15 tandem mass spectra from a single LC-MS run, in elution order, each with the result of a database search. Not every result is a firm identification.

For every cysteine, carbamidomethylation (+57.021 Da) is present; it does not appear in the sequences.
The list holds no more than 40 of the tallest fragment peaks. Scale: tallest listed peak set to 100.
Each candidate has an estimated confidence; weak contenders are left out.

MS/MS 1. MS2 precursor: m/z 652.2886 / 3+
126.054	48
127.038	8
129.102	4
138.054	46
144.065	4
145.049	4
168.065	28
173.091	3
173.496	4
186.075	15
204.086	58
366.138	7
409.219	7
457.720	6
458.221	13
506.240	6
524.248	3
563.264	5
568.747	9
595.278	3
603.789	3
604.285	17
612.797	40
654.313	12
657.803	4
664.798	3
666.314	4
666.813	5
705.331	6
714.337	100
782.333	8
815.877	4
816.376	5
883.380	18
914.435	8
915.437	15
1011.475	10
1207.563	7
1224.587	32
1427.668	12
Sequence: VN(+730.26)KTEEDYAR
How sure: good
Molecular formula: C79H127N17O40 | Calculated monoisotopic mass: 1953.8426 Da | Error: +0.7 ppm | Intensity explained: 69% | Protein's organism: Mus musculus
Matched peaks:
138.054 HexNAc fragment oxonium
144.065 HexNAc fragment oxonium
168.065 HexNAc-2H2O oxonium
186.075 HexNAc-H2O oxonium
204.086 HexNAc oxonium
366.138 HexHexNAc oxonium
409.219 y(3)
506.240 y(8) 2+
524.248 y(4)
563.264 y(9) 2+
612.797 Y0 2+
714.337 Y1 2+
782.333 y(6)
815.877 Y2 2+
816.376 b(7)
883.380 y(7)
1011.475 y(8)
1224.587 Y0
1427.668 Y1

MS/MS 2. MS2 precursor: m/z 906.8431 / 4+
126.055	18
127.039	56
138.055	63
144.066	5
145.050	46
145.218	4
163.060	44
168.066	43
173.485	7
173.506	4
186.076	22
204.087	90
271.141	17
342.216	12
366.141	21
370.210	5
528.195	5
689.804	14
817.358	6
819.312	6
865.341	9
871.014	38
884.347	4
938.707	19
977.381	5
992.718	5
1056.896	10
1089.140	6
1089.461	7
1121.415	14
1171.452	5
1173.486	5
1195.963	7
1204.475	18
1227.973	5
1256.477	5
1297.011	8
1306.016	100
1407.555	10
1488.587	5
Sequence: no peptide assigned

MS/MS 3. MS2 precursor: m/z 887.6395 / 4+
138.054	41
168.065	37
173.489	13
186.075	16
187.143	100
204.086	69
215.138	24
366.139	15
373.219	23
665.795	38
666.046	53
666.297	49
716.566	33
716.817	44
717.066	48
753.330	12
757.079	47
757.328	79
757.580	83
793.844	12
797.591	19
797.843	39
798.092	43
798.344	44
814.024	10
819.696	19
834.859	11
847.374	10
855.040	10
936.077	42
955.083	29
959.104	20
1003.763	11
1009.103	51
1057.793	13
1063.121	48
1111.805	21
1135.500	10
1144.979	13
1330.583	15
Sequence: unknown

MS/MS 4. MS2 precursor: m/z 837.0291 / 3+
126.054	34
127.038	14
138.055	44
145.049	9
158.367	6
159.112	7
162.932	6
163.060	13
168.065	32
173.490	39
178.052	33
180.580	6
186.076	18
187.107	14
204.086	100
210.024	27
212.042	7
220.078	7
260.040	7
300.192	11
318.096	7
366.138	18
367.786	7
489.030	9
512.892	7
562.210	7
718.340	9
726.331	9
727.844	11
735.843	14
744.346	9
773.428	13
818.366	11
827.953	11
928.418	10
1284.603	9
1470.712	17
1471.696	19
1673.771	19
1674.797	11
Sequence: SVLENTTSYEEAK, glycosylated (about 1038 Da of glycan, composition uncertain)
How sure: good
Matched peaks:
138.055 HexNAc fragment oxonium
159.112 a(2)
168.065 HexNAc-2H2O oxonium
186.076 HexNAc-H2O oxonium
187.107 b(2)
204.086 HexNAc oxonium
300.192 b(3)
366.138 HexHexNAc oxonium
726.331 y(6)
735.843 Y0 2+
928.418 y(8)
1284.603 y(11)
1470.712 Y0
1673.771 Y1

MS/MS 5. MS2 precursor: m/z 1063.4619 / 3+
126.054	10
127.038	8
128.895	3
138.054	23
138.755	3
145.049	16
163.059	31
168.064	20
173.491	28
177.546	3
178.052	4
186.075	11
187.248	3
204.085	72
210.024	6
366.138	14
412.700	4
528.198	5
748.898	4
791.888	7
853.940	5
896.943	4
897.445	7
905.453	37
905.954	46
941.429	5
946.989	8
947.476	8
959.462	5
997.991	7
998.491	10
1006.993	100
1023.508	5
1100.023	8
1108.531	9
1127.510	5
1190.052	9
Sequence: no confident match

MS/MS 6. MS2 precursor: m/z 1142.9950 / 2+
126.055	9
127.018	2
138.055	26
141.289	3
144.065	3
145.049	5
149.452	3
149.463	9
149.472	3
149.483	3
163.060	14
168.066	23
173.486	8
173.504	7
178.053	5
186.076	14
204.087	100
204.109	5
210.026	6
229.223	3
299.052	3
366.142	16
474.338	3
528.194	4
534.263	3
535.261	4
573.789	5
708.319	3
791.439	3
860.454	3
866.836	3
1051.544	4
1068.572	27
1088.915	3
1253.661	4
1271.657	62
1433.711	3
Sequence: N(+1216.42)YTTDLLTK
How sure: good
Molecular formula: C93H153N13O52 | Calculated monoisotopic mass: 2283.9728 Da | Error: +1.2 ppm | Intensity explained: 70% | Protein's organism: Mus musculus
Matched peaks:
138.055 HexNAc fragment oxonium
144.065 HexNAc fragment oxonium
168.066 HexNAc-2H2O oxonium
186.076 HexNAc-H2O oxonium
204.087 HexNAc oxonium
366.142 HexHexNAc oxonium
474.338 y(4)
528.194 Hex2HexNAc oxonium
708.319 b(6)
791.439 y(7)
1068.572 Y0
1271.657 Y1

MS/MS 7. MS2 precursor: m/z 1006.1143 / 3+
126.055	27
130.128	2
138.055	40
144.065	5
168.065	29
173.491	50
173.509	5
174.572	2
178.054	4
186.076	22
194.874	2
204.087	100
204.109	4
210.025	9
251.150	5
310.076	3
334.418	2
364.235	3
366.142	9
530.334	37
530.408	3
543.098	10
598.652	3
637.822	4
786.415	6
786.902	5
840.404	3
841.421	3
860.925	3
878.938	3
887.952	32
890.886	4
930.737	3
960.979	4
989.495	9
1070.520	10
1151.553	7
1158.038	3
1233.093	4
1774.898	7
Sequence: LHIGNYN(+1444.53)GTAGDALR
How sure: good
Molecular formula: C123H198N26O61 | Calculated monoisotopic mass: 3015.3191 Da | Error: +0.7 ppm | Intensity explained: 59% | Protein's organism: Mus musculus
Matched peaks:
138.055 HexNAc fragment oxonium
144.065 HexNAc fragment oxonium
168.065 HexNAc-2H2O oxonium
186.076 HexNAc-H2O oxonium
204.087 HexNAc oxonium
251.150 b(2)
364.235 b(3)
366.142 HexHexNAc oxonium
786.415 Y0 2+
887.952 Y1 2+
960.979 Y1+Fuc 2+
989.495 Y2 2+
1070.520 Y3 2+
1151.553 y(11)
1774.898 Y1

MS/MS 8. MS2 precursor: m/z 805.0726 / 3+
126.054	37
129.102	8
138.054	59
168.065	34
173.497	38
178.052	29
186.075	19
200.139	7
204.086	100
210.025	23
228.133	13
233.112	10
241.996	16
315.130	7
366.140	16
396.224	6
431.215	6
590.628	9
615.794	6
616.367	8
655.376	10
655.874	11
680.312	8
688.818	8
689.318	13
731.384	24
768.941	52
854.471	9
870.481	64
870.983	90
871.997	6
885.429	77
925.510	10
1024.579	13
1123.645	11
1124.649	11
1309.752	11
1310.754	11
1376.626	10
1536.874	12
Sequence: NISVVVATHSPTLAK, glycosylated (about 876 Da of glycan, composition uncertain)
How sure: good
Matched peaks:
129.102 y(1)-H2O
138.054 HexNAc fragment oxonium
168.065 HexNAc-2H2O oxonium
186.075 HexNAc-H2O oxonium
200.139 a(2)
204.086 HexNAc oxonium
228.133 b(2)
366.140 HexHexNAc oxonium
396.224 b(4)-H2O
616.367 y(6)
655.376 y(13) 2+
655.874 y(13) 2+ 13C
768.941 Y0 2+
854.471 y(8)
870.481 Y1 2+
870.983 Y1 2+ 13C
925.510 y(9)
1024.579 y(10)
1123.645 y(11)
1124.649 y(11) 13C
1309.752 y(13)
1310.754 y(13) 13C
1536.874 Y0

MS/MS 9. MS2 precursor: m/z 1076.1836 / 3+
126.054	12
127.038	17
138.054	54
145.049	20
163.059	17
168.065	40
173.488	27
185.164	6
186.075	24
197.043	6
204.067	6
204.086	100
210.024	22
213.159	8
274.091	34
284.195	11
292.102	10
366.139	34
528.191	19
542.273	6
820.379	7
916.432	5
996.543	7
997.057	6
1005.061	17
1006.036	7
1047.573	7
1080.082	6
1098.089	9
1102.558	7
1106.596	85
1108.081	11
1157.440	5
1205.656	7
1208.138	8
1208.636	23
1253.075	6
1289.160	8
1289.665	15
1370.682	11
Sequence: none found

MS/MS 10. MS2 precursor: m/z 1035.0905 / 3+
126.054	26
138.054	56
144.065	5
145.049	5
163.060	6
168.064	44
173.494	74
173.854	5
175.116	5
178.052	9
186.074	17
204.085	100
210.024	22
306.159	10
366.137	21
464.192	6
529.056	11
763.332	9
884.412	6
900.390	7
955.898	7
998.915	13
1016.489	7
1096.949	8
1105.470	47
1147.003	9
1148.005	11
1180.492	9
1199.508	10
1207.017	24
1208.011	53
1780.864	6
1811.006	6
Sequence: N(+892.32)VSGTWEFTCQHGELECR selected as M+1
How sure: good
Molecular formula: C126H192N30O57S2 | Calculated monoisotopic mass: 3101.2489 Da | Intensity explained: 54% | Protein's organism: Mus musculus
Matched peaks:
138.054 HexNAc fragment oxonium
144.065 HexNAc fragment oxonium
168.064 HexNAc-2H2O oxonium
175.116 y(1)
186.074 HexNAc-H2O oxonium
204.085 HexNAc oxonium
366.137 HexHexNAc oxonium
464.192 y(3)
763.332 y(6)
900.390 y(7)
998.915 y(16) 2+
1105.470 Y0 2+
1207.017 Y1 2+

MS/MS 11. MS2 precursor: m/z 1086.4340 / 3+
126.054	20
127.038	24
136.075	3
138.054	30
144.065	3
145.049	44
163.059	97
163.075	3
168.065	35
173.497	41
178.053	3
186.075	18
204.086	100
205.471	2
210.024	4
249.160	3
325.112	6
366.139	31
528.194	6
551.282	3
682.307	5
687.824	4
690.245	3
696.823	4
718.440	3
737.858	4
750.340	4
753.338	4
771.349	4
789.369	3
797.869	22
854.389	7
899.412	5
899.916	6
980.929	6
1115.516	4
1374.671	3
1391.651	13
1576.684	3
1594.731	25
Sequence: YLN(+1864.63)FTASEMTSK selected as M+1
How sure: good
Molecular formula: C131H210N16O76S | Calculated monoisotopic mass: 3255.2780 Da | Intensity explained: 53%
Matched peaks:
136.075 immonium Y
138.054 HexNAc fragment oxonium
144.065 HexNAc fragment oxonium
168.065 HexNAc-2H2O oxonium
186.075 HexNAc-H2O oxonium
204.086 HexNAc oxonium
249.160 a(2)
366.139 HexHexNAc oxonium
528.194 Hex2HexNAc oxonium
682.307 y(6)
753.338 y(7)
797.869 Y1 2+
854.389 y(8)
899.412 Y2 2+
899.916 Y2 2+ 13C
1115.516 y(10)
1391.651 Y0
1594.731 Y1

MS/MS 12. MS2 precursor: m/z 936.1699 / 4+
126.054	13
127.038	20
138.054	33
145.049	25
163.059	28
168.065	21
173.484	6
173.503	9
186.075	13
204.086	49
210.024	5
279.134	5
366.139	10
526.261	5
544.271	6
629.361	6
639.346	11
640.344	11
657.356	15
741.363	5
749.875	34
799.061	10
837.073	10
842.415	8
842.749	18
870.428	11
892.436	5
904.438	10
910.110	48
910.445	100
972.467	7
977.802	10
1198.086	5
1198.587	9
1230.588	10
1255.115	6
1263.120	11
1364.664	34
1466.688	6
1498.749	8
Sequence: unidentified

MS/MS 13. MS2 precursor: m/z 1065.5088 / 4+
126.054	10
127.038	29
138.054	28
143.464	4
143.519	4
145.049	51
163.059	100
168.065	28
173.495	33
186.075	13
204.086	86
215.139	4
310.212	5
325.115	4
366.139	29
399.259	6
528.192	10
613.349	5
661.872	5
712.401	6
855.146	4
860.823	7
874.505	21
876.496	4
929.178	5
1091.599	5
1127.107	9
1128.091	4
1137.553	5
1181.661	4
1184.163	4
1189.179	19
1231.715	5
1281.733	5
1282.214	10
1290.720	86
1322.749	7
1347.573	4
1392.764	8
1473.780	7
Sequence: ITIAINNTLTPHTLPPGTIVYK, glycosylated (about 1882 Da of glycan, composition uncertain)
How sure: good
Matched peaks:
138.054 HexNAc fragment oxonium
168.065 HexNAc-2H2O oxonium
186.075 HexNAc-H2O oxonium
204.086 HexNAc oxonium
215.139 b(2)
310.212 b(3)-H2O
366.139 HexHexNAc oxonium
399.259 b(4)
528.192 Hex2HexNAc oxonium
613.349 y(11) 2+
661.872 y(12) 2+
712.401 y(13) 2+
860.823 Y1 3+
874.505 y(8)
876.496 y(16) 2+
1189.179 Y0 2+
1290.720 Y1 2+
1322.749 y(12)

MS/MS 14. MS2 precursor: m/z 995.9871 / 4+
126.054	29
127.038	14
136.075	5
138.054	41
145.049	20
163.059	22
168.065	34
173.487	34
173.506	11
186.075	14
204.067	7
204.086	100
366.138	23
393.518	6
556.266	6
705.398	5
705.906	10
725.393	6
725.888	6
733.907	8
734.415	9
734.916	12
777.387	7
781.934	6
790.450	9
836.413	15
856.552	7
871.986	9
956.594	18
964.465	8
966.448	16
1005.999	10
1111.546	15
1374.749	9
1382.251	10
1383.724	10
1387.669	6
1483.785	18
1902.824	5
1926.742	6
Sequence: VILRPYLTPNNQGLYIFQGN(+1216.42)STVR selected as M+1
How sure: good
Molecular formula: C172H275N37O70 | Calculated monoisotopic mass: 3978.9096 Da | Intensity explained: 57% | Protein's organism: Mus musculus
Matched peaks:
136.075 immonium Y
138.054 HexNAc fragment oxonium
168.065 HexNAc-2H2O oxonium
186.075 HexNAc-H2O oxonium
204.086 HexNAc oxonium
366.138 HexHexNAc oxonium
705.398 b(12) 2+
705.906 b(12) 2+ 13C
725.393 b(13)-NH3 2+
725.888 b(13)-NH3 2+ 13C
733.907 b(13) 2+
734.415 b(13) 2+ 13C
734.916 b(13) 2+ 13C2
781.934 b(14)-NH3 2+
790.450 b(14) 2+
871.986 b(15) 2+
956.594 b(8)
1382.251 Y0 2+
1483.785 Y1 2+

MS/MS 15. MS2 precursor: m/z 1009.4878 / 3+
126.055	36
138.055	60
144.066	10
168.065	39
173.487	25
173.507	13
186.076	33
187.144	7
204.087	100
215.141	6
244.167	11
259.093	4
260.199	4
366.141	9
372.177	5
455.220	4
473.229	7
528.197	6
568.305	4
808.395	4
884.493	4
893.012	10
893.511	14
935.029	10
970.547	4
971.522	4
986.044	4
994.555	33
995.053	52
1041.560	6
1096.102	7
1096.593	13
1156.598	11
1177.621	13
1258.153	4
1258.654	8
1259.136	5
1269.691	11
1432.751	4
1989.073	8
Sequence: FKNVLGQPPDNTTLLK, glycosylated (about 1241 Da of glycan, composition uncertain)
How sure: good
Matched peaks:
138.055 HexNAc fragment oxonium
144.066 HexNAc fragment oxonium
168.065 HexNAc-2H2O oxonium
186.076 HexNAc-H2O oxonium
187.144 y(3) 2+
204.087 HexNAc oxonium
215.141 TL internal
260.199 y(2)
366.141 HexHexNAc oxonium
528.197 Hex2HexNAc oxonium
884.493 b(8)
893.012 Y0 2+
893.511 Y0 2+ 13C
994.555 Y1 2+
995.053 Y1 2+ 13C
1096.593 b(10)
1258.153 Y4 2+
1258.654 Y4 2+ 13C

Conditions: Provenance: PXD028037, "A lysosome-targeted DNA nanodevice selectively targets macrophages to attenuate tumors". Biological source: Mus musculus. Protein cleavage by trypsin. The spectra come from Orbitrap Fusion Lumos, and fragmentation was by HCD.